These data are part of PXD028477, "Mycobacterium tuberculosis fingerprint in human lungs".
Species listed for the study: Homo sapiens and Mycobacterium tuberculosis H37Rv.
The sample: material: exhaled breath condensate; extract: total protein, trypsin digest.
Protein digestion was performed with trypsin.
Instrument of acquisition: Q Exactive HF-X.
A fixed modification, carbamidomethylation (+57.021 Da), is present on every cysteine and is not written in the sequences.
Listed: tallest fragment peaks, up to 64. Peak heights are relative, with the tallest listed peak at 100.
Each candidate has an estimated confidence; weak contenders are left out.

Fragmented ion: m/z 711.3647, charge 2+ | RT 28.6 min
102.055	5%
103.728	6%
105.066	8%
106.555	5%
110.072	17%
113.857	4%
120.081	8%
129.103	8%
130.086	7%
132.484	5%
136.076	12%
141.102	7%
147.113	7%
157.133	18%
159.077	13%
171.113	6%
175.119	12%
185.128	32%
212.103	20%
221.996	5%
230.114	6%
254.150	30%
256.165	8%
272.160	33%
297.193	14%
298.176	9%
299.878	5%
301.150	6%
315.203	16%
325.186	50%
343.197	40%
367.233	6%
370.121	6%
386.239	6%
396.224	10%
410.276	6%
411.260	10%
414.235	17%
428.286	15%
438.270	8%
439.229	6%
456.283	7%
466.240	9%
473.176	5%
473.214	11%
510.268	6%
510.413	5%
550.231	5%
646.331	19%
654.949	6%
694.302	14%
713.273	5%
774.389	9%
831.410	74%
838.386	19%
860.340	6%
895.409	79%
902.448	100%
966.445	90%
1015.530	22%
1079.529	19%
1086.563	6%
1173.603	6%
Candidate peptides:
1. LASAIAGGAPM(+15.99)YQR 98%
Modifications: oxidation on M11
Precursor mass error: +1.1 ppm
Share of listed intensity explained: 75%
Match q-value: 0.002
Protein match: Probable fatty acid synthase Fas (Fatty acid synthetase) (fas, P95029)
Protein positions: 3021-3034
Taxon: Mycobacterium tuberculosis
Measured neutral mass: 1420.715 Da
Order taken from the database: L1-A2, G8-M11, Y12-Q13
Peaks accounted for: {"y1 +R": 175.119, "y3 +YQ": 466.240, "y7": 838.386, "y8 +G": 895.409, "y9 +A": 966.445, "y10 +I": 1079.529, "b2 +LA": 185.128, "b3 +S": 272.160, "b4 +A": 343.197, "b5 +I": 456.283, "y5-CH4SO": 646.331, "y7-CH4SO": 774.389, "y8-CH4SO": 831.410, "y9-CH4SO": 902.448, "y10-CH4SO": 1015.530, "y11-CH4SO": 1086.563, "y12-CH4SO": 1173.603, "b3-H2O": 254.150, "b4-H2O": 325.186, "b5-H2O": 438.270, "a2": 157.133, "a4": 315.203, "a5": 428.286, "internal-AS": 159.077, "internal-ASA-H2O": 212.103, "internal-ASA": 230.114, "internal-AIA": 256.165, "imm(Y)": 136.076}